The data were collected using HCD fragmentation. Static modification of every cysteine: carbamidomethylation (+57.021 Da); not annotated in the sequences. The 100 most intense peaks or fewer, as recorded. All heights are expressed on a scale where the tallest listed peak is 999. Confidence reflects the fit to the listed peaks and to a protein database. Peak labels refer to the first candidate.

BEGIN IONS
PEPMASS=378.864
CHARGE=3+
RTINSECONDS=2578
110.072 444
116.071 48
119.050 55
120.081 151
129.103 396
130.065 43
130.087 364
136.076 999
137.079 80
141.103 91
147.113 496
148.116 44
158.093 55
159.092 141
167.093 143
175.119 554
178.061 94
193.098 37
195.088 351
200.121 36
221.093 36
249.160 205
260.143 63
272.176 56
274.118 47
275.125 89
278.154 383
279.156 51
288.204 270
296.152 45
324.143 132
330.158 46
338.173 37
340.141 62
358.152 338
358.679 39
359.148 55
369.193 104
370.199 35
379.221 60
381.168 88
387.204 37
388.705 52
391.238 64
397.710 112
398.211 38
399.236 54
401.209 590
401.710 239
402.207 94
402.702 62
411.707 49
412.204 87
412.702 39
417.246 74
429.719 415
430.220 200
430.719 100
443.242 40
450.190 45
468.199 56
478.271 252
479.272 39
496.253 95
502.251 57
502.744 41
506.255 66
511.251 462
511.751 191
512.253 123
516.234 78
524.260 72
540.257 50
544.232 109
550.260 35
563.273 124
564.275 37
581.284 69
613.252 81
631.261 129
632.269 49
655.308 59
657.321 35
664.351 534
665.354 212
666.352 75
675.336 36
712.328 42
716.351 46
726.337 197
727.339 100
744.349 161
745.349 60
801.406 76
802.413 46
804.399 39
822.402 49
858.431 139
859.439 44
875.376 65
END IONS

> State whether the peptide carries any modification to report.
The answer is no.

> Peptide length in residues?
It has 9 residues.

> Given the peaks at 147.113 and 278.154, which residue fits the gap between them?
Delta = 131.041; match: methionine (M) (residue mass 131.040).

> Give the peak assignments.
147.113 = y1; 278.154 = y2; 391.238 = y3; 478.271 = y4; 664.351 = y5; 801.406 = y6; 401.209 = y6^2+; 858.431 = y7; 429.719 = y7^2+; 511.251 = y8^2+; 657.321 = b5; 744.349 = b6; 129.103 = y1-18; 130.087 = y1-17; 260.143 = y2-18; 502.251 = y8-18^2+; 726.337 = b6-18; 249.160 = a2; 716.351 = a6; 167.093 = internal-GH-28; 193.098 = internal-YG-28; 195.088 = internal-GH; 221.093 = internal-YG; 274.118 = internal-WS; 358.152 = internal-YGH; 369.193 = internal-WSI-18; 381.168 = internal-GHW; 387.204 = internal-WSI; 468.199 = internal-GHWS; 524.260 = internal-HWSI; 544.232 = internal-YGHW; 110.072 = immonium H; 136.076 = immonium Y; 159.092 = immonium W; 137.079 = immonium Y iso1; 148.116 = y1 iso1; 279.156 = y2 iso1; 370.199 = internal-WSI-18 iso1; 401.710 = y6^2+ iso1; 402.207 = y6^2+ iso2; 430.220 = y7^2+ iso1; 430.719 = y7^2+ iso2; 479.272 = y4 iso1; 511.751 = y8^2+ iso1; 512.253 = y8^2+ iso2; 665.354 = y5 iso1; 666.352 = y5 iso2; 727.339 = b6-18 iso1; 745.349 = b6 iso1; 802.413 = y6 iso1; 859.439 = y7 iso1

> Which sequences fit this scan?
IYGHWSIMK (prob. 99%)